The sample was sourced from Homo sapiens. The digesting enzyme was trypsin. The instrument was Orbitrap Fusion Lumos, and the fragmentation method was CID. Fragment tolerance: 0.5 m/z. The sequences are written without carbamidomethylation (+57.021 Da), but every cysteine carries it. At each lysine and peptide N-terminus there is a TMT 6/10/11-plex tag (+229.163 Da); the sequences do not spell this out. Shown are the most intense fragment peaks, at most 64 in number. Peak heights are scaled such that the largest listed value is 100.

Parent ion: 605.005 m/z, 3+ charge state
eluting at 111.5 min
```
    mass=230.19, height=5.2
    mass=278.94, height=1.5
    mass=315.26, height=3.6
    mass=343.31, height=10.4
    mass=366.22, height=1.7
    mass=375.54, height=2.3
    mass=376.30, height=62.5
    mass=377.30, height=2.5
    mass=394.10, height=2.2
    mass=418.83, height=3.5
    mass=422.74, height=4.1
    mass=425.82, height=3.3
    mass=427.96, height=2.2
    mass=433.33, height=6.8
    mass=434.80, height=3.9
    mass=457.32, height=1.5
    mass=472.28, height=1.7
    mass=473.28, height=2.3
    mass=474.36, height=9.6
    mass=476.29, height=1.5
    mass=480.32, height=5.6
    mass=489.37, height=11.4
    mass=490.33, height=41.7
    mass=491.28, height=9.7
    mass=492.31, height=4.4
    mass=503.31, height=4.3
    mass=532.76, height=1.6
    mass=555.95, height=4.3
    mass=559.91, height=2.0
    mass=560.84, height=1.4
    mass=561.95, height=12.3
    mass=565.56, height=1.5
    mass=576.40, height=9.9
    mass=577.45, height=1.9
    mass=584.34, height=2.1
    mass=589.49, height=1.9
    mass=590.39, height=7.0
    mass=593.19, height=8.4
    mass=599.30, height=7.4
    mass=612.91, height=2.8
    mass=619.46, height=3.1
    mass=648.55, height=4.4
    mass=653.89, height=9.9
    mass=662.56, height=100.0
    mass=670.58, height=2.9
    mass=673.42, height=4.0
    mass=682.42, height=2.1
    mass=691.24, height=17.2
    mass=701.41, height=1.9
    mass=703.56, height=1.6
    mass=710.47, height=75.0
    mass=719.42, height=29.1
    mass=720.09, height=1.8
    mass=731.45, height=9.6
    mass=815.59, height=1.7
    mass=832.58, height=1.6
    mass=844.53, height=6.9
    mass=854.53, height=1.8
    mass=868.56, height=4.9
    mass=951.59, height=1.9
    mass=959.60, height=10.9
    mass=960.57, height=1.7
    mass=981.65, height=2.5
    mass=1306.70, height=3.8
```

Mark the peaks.
ion	m/z
y1	376.30
y1 M+1	377.30
b6++	422.74
y5++	427.96
b7++	480.32
y2	489.37
b3	503.31
b8++	561.95
y3	576.40
y3 M+1	577.45
b4-H2O	584.34
b9++	619.46
b10-H2O++	653.89
b10++	662.56
y4-H2O	673.42
y10-H2O++	682.42
y10++ or y4	691.24
b11-H2O++	710.47
b11++	719.42
b5	731.45
b6	844.53
y5	854.53
b7	959.60
b7 M+1	960.57
b10-H2O	1306.70

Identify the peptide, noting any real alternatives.
1. TTAVEIDYDSLK	almost certain

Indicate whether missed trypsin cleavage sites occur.
No missed sites.

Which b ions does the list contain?
b3, b5, b6, b7, b8, b9, b10 and b11.

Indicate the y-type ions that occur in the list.
y1, y2, y3 and y5.

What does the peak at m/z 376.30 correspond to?
That's y1 at m/z 376.30, in other words the last residue (K), charge 1+.